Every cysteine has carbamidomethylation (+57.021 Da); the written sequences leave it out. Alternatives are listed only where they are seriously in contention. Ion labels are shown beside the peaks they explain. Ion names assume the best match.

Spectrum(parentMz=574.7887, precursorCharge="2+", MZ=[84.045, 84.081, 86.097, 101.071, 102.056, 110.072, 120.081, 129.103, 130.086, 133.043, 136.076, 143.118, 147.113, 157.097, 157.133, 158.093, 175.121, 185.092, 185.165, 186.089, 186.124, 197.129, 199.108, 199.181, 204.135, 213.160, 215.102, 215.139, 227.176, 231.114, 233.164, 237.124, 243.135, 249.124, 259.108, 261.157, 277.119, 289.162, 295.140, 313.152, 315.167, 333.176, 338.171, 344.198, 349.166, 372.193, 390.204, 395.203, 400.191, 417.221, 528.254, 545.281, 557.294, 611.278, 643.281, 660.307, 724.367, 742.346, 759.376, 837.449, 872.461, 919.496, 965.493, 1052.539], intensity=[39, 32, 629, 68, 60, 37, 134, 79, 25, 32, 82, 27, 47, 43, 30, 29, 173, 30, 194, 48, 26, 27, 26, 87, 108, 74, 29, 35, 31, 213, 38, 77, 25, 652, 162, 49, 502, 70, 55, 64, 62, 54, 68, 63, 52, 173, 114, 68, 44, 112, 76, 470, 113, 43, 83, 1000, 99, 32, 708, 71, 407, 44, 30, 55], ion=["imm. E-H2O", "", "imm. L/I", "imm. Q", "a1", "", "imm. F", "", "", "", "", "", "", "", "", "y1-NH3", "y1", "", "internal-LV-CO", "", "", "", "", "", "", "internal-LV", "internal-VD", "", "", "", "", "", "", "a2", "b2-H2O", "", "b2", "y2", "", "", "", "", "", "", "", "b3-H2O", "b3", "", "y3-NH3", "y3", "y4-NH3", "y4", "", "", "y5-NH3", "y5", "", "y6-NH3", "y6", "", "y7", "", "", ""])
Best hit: EFLVDQQNR (99%)
Modified residues: none; Chemical formula: C49H77N15O17; Theoretical neutral mass: 1147.5622 Da; Precursor mass error: +0.6 ppm; Bond coverage: 7 of 8; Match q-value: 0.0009; Taxon: Sordaria macrospora; Precursor neutral mass: 1147.563 Da; Termini: one end was not made by the enzyme

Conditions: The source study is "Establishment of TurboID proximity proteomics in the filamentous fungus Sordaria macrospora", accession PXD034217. Sample origin: Sordaria macrospora. Conditions of this sample: material: mycelium; medium: Sordaria Westergaard's medium with 50 nM biotin and 40 mg/L arginine; time: 4 days growth; treatment: biotin boost 10 µM, 30 min; extract: biotin affinity purification (Strep-Tactin). Proteins were subjected to digestion with trypsin. Acquisition was done on Q Exactive HF. The peak lists were processed by MaxQuant, which moves fragments of known charge to their 1+ m/z.